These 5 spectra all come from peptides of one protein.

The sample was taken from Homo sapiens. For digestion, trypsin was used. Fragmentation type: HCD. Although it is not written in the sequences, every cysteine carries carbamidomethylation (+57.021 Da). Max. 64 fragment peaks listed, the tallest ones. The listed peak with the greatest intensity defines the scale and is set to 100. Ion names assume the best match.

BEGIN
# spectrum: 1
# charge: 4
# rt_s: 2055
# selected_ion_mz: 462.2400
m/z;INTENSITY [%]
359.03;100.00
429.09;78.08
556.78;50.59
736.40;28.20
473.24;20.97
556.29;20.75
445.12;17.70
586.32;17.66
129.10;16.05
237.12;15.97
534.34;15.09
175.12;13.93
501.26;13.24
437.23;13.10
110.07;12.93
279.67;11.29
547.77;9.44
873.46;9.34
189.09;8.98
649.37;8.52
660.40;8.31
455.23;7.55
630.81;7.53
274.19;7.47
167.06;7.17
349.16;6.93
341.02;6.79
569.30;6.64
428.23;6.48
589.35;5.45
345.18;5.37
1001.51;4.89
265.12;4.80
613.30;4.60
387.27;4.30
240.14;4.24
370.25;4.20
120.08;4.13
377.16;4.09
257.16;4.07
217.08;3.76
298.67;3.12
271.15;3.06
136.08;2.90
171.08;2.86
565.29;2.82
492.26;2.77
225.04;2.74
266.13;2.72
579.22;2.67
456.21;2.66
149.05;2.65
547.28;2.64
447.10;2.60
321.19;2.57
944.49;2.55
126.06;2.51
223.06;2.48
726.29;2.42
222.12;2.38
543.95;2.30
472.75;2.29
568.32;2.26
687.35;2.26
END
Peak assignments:
m/z 175.12: y1 +R
m/z 274.19: y2 +V
m/z 387.27: y3 +I
m/z 534.34: y4 +F
m/z 649.37: y5 +D
m/z 736.40: y6 +S
m/z 873.46: y7 +H
m/z 437.23: y7++
m/z 944.49: y8 +A
m/z 472.75: y8++
m/z 1001.51: y9 +G
m/z 501.26: y9++
m/z 565.29: y10++ +Q
m/z 630.81: y11++ +M
m/z 687.35: y12++ +I
m/z 543.95: y14+++ +KQ
m/z 217.08: b2 +SE
m/z 345.18: b3 +K
m/z 473.24: b4 +Q
m/z 237.12: b4++
m/z 586.32: b5 +I
m/z 257.16: y2-NH3
m/z 370.25: y3-NH3
m/z 428.23: y7-H2O++
m/z 492.26: y9-H2O++
m/z 556.29: y10-H2O++
m/z 556.78: y10-NH3++
m/z 455.23: b4-H2O
m/z 456.21: b4-NH3
m/z 569.30: b5-NH3
m/z 189.09: a2
m/z 266.13: internal GAH
m/z 110.07: immonium H
m/z 120.08: immonium F
Putative IDs:
  SEKQIMQGAHSDFIVR [secure, 99%]

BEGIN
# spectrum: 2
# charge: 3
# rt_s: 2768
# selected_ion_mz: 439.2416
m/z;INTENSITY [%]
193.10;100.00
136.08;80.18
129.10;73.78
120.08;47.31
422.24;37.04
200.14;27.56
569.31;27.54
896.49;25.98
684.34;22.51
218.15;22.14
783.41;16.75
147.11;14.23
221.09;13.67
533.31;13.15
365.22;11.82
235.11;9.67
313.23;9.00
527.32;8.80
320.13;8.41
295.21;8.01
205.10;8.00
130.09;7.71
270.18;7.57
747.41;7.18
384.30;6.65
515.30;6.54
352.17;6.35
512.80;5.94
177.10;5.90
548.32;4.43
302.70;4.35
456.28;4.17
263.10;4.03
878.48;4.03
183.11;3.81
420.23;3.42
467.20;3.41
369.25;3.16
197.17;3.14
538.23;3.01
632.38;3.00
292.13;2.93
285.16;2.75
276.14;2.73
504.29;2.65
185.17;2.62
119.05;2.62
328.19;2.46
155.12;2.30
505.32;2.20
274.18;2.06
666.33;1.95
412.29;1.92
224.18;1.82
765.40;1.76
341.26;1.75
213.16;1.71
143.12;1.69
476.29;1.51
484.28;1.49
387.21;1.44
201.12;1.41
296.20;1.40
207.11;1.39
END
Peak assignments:
m/z 147.11: y1 +K
m/z 218.15: y2 +A
m/z 365.22: y3 +F
m/z 183.11: y3++
m/z 422.24: y4 +G
m/z 569.31: y5 +F
m/z 285.16: y5++
m/z 684.34: y6 +D
m/z 783.41: y7 +V
m/z 896.49: y8 +L
m/z 512.80: y9++ +K
m/z 548.32: y10++ +A
m/z 221.09: b2 +GY
m/z 292.13: b3 +A
m/z 420.23: b4 +K
m/z 533.31: b5 +L
m/z 632.38: b6 +V
m/z 747.41: b7 +D
m/z 129.10: y1-H2O
m/z 130.09: y1-NH3
m/z 200.14: y2-H2O
m/z 201.12: y2-NH3
m/z 666.33: y6-H2O
m/z 765.40: y7-H2O
m/z 878.48: y8-H2O
m/z 504.29: y9-NH3++
m/z 515.30: b5-H2O
m/z 193.10: a2
m/z 505.32: a5
m/z 177.10: internal FG-CO
m/z 185.17: internal LV-CO
m/z 205.10: internal FG
m/z 207.11: internal YA-CO
m/z 213.16: internal LV
m/z 235.11: internal YA
m/z 263.10: internal DF
m/z 276.14: internal GFA
m/z 313.23: internal AKL
m/z 320.13: internal DFG
m/z 328.19: internal LVD
m/z 341.26: internal KLV
m/z 352.17: internal FGF
m/z 412.29: internal AKLV
m/z 456.28: internal KLVD
m/z 467.20: internal DFGF
m/z 476.29: internal YAKL
m/z 120.08: immonium F
m/z 136.08: immonium Y
Putative IDs:
  GYAKLVDFGFAK [secure, 99%]

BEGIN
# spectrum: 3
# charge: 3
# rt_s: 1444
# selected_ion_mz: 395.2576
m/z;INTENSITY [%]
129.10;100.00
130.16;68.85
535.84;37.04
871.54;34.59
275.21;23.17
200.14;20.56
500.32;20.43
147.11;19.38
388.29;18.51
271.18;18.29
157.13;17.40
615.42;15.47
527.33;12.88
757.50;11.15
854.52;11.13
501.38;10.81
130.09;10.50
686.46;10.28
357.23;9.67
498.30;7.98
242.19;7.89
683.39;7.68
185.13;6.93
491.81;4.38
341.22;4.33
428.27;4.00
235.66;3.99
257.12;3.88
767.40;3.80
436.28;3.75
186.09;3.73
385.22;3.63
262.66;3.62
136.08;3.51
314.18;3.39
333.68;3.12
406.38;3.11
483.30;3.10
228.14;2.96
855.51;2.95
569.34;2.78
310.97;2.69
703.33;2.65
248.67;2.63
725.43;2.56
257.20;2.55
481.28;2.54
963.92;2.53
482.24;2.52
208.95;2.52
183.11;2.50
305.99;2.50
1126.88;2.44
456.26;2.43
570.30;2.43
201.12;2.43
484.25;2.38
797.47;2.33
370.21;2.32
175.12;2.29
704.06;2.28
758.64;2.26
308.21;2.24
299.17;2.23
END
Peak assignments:
m/z 147.11: y1 +K
m/z 275.21: y2 +K
m/z 388.29: y3 +I
m/z 501.38: y4 +L
m/z 615.42: y5 +N
m/z 308.21: y5++
m/z 686.46: y6 +A
m/z 757.50: y7 +A
m/z 871.54: y8 +N
m/z 436.28: y8++
m/z 500.32: y9++ +K
m/z 535.84: y10++ +A
m/z 185.13: b2 +IA
m/z 498.30: b5 +KNA
m/z 569.34: b6 +A
m/z 683.39: b7 +N
m/z 129.10: y1-H2O
m/z 130.09: y1-NH3
m/z 257.20: y2-H2O
m/z 854.52: y8-NH3
m/z 491.81: y9-NH3++
m/z 527.33: y10-NH3++
m/z 481.28: b5-NH3
m/z 333.68: b7-NH3++
m/z 157.13: a2
m/z 186.09: internal NA
m/z 200.14: internal AK
m/z 228.14: internal NL
m/z 242.19: internal IK
m/z 257.12: internal NAA
m/z 299.17: internal ANL
m/z 314.18: internal AKN
m/z 341.22: internal NLI
m/z 370.21: internal AANL
m/z 385.22: internal AKNA
Putative IDs:
  IAKNAANLIKK [secure, 99%]

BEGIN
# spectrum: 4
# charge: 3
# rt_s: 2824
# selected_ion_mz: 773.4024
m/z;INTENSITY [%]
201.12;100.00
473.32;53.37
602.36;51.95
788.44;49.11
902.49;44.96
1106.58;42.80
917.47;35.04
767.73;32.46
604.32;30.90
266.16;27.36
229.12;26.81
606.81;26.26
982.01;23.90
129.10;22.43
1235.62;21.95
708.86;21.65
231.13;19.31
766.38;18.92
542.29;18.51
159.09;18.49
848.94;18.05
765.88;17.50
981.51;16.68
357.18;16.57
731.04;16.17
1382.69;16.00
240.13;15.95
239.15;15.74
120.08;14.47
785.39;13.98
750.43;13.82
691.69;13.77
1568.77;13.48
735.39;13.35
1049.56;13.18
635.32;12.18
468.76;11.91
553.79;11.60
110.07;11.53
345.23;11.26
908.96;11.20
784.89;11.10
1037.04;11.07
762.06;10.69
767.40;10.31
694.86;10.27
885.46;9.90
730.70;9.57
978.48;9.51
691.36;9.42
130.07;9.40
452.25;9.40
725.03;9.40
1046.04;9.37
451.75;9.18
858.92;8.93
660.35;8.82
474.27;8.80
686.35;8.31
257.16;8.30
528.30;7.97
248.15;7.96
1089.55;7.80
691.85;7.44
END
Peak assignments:
m/z 473.32: y4
m/z 602.36: y5 +E
m/z 788.44: y6 +W
m/z 902.49: y7 +N
m/z 451.75: y7++
m/z 1049.56: y8 +F
m/z 1106.58: y9 +G
m/z 553.79: y9++
m/z 1235.62: y10 +E
m/z 1382.69: y11 +F
m/z 691.85: y11++
m/z 1568.77: y12 +W
m/z 784.89: y12++
m/z 848.94: y13++ +K
m/z 917.47: y14++ +H
m/z 981.51: y15++ +K
m/z 229.12: b2 +DI
m/z 357.18: b3 +Q
m/z 750.43: b6 +KHK
m/z 468.76: b7++ +W
m/z 542.29: b8++ +F
m/z 606.81: b9++ +E
m/z 635.32: b10++ +G
m/z 708.86: b11++ +F
m/z 765.88: b12++ +N
m/z 858.92: b13++ +W
m/z 129.10: y1-H2O
m/z 885.46: y7-NH3
m/z 1089.55: y9-NH3
m/z 908.96: y14-NH3++
m/z 1037.04: y16-NH3++
m/z 604.32: b5-H2O
m/z 201.12: a2
m/z 767.40: parent-H2O+++
m/z 767.73: parent-NH3+++
m/z 257.16: internal QK
m/z 266.16: internal KH
m/z 452.25: internal HKW
m/z 110.07: immonium H
m/z 120.08: immonium F
m/z 159.09: immonium W
m/z 766.38: b12++ iso1
m/z 785.39: y12++ iso1
m/z 982.01: y15++ iso1
Putative IDs:
  DIQKHKWFEGFNWEGLRK [secure, 99%]

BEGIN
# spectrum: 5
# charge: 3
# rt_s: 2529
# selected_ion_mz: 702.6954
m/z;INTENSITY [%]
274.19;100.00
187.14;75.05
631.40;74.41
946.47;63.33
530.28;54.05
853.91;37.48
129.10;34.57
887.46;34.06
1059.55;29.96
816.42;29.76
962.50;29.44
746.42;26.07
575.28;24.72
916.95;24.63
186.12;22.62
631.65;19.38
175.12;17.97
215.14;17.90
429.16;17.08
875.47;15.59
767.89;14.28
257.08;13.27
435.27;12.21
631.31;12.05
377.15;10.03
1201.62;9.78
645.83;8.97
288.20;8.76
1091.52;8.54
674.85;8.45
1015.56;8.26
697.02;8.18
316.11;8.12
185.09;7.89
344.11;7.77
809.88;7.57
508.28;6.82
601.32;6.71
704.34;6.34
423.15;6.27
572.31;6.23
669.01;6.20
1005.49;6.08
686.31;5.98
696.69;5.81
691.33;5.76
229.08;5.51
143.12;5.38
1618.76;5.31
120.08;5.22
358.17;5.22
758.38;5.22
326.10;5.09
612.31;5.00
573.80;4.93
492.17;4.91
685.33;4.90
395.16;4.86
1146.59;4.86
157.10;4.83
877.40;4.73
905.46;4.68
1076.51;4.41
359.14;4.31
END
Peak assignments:
m/z 175.12: y1 +R
m/z 274.19: y2 +V
m/z 575.28: y5 +GED
m/z 816.42: y7 +LQ
m/z 887.46: y8 +A
m/z 1015.56: y9 +K
m/z 508.28: y9++
m/z 1201.62: y11 +GE
m/z 601.32: y11++
m/z 674.85: y12++ +F
m/z 767.89: y13++ +W
m/z 853.91: y15++ +GD
m/z 612.31: y16+++ +K
m/z 946.47: y17++ +G
m/z 631.31: y17+++
m/z 669.01: y18+++ +L
m/z 215.14: b2 +TL
m/z 572.31: b6
m/z 758.38: b7 +W
m/z 905.46: b8 +F
m/z 1091.52: b10 +GE
m/z 645.83: b12++ +KA
m/z 916.95: b17++
m/z 685.33: y6-H2O
m/z 686.31: y6-NH3
m/z 187.14: a2
m/z 696.69: parent-H2O+++
m/z 697.02: parent-NH3+++
m/z 186.12: internal GK
m/z 358.17: internal GKGD
m/z 359.14: internal GDW
m/z 120.08: immonium F
m/z 631.65: y17+++ iso1
Putative IDs:
  TLGKGDWFGEKALQGEDVR [secure, 99%]

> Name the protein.
cGMP-dependent protein kinase 1 (PRKG1, Q13976).

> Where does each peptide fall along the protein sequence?
TLGKGDWFGEKALQGEDVR (283-301), SEKQIMQGAHSDFIVR (408-423), GYAKLVDFGFAK (496-507), IAKNAANLIKK (583-593), DIQKHKWFEGFNWEGLRK (612-629).

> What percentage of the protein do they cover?
The peptides include 76 of the 671 residues of the protein (11%).